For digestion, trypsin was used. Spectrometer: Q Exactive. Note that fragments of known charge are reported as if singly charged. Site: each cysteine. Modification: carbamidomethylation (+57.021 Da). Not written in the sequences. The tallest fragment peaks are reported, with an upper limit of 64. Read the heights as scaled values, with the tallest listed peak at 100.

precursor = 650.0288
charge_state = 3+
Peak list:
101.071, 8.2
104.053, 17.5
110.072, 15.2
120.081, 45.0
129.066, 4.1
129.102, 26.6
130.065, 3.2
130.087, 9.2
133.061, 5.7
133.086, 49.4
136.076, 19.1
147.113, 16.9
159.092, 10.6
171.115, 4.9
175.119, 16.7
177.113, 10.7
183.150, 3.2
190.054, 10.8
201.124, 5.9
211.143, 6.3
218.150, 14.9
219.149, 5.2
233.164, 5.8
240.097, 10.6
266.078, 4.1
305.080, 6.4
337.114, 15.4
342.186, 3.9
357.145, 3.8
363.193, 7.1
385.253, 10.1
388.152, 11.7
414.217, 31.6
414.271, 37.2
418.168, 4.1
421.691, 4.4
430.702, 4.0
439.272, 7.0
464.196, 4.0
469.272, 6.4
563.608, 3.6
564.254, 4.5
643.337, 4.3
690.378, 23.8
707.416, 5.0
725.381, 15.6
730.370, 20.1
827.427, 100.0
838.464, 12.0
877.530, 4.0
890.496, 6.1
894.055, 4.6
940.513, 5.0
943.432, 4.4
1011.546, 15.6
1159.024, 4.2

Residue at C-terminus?
Arginine, i.e. R.

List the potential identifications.
MPLVFHLVALPSEEPLR
ID confidence: confident
Could also be: n/a

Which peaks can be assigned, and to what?
175.12 y1 | 385.25 y3 | 643.34 y5 | 730.37 y6 | 827.43 y7 | 414.22 y7^2+ | 940.51 y8 | 1011.55 y9 | 342.19 b3 | 725.38 b6 | 363.19 b6^2+ | 838.46 b7 | 469.27 b8^2+ | 171.12 internal-VA | 183.15 internal-PL-CO | 211.14 internal-PL | 104.05 imm(M) | 110.07 imm(H) | 120.08 imm(F)

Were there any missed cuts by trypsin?
The peptide contains none.

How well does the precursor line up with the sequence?
Expected m/z 650.0290; deviation -0.3 ppm.